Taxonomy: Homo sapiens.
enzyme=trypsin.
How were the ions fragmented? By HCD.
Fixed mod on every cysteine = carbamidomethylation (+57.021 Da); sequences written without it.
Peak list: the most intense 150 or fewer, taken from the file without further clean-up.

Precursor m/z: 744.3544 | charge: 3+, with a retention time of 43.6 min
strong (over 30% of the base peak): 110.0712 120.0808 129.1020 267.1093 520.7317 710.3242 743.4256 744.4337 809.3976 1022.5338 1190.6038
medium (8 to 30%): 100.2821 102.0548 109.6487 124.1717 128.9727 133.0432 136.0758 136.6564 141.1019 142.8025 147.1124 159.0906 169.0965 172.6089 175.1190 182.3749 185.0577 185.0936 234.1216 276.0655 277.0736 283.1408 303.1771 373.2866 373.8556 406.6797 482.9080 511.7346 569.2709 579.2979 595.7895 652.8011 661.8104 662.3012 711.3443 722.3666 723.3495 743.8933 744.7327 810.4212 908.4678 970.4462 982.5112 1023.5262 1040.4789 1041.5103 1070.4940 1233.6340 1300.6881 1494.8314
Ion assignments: a1 102.0548; imm(H) 110.0712; imm(F) 120.0808; internal PA-CO 141.1019; internal PA 169.0965; y1 175.1190; b2 267.1093; internal PAN 283.1408; y2 303.1771; b6 2+ 406.6797; b8-H2O 2+ 511.7346; b8 2+ 520.7317; b9 2+ 569.2709; y4 579.2979; b11-H2O 2+ 652.8011; b11 2+ 661.8104; y5 710.3242; b12 2+ 711.3443; y6 809.3976; y7 908.4678; b8 1040.4789; y10 1190.6038
Candidates:
1) EHNFFHLDPANVVMFEQR via the M+1 peak - 90%
PTMs: none | Backbone bonds with an ion: 10 of 17